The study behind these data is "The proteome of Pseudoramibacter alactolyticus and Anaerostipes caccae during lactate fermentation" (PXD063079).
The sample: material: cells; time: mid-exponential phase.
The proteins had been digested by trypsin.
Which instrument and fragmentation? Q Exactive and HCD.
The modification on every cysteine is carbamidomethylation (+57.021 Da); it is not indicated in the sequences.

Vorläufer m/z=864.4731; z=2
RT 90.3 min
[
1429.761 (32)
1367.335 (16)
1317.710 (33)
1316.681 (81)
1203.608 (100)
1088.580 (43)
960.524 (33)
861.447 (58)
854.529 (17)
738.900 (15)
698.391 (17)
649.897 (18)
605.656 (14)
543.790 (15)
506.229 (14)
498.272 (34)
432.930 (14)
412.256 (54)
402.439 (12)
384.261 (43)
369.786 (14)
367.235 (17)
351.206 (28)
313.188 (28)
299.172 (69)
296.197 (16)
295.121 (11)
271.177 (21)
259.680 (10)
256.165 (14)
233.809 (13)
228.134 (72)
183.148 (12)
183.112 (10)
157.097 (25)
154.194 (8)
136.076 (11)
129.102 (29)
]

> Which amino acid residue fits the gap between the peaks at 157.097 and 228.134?
Gap 71.037: alanine (A), residue mass 71.037.

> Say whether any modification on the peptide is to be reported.
Nope.

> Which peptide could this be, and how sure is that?
GVAALIDQVYSLFGFK
Confidence in the match: 99%

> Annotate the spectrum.
1203.608: y_10, 1316.681: y_11, 228.134: b_3, 299.172: b_4, 861.447: y_7, 412.256: b_5, 384.261: a_5, 1088.580: y_9, 498.272: y_4, 960.524: y_8, 1429.761: y_12, 129.102: a_2, 351.206: y_3, 157.097: b_2, 271.177: a_4, 698.391: y_6, 506.229: int(DQVY), 256.165: int(AAL), 136.076: immonium Y

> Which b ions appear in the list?
b2, b3, b4 and b5.